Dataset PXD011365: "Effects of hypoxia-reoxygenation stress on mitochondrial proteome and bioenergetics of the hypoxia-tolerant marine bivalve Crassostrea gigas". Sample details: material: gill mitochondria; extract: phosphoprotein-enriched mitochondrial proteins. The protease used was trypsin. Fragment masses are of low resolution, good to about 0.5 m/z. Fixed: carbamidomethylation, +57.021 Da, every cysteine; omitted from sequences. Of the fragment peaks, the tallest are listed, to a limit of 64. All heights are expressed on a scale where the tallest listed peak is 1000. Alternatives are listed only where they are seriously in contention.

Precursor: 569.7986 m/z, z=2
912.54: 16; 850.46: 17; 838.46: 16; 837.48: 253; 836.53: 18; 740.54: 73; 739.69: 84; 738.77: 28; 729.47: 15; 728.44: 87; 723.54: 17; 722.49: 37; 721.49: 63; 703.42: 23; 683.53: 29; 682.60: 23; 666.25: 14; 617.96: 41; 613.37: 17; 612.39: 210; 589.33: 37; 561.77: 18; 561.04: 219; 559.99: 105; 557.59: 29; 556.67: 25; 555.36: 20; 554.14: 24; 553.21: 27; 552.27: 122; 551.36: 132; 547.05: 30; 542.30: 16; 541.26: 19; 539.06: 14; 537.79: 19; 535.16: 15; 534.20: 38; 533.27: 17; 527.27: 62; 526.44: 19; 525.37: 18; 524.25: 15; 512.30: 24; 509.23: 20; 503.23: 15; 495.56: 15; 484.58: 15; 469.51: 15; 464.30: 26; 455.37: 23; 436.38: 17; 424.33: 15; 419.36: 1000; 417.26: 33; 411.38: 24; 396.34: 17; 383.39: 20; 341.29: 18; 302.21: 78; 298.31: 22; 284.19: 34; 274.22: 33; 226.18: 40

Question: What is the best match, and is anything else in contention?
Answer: DWPQPPITGK
Match probability: 99%

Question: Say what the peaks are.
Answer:
- 274.22: a(2)
- 284.19: b(2)-H2O
- 302.21: b(2)
- 419.36: y(8)(2+)
- 512.30: y(9)(2+)
- 527.27: b(4)
- 561.04: precursor-H2O(2+)
- 612.39: y(6)
- 613.37: y(6) iso1
- 703.42: b(6)-H2O
- 721.49: b(6)
- 837.48: y(8)
- 838.46: y(8) iso1

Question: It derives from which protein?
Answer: Villin-1 (CGI_10025594, K1RGK4), residues 350 to 359.

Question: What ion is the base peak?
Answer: m/z 419.36 is due to y(8)(2+), that is, the last 8 residues (PQPPITGK), charge 2+.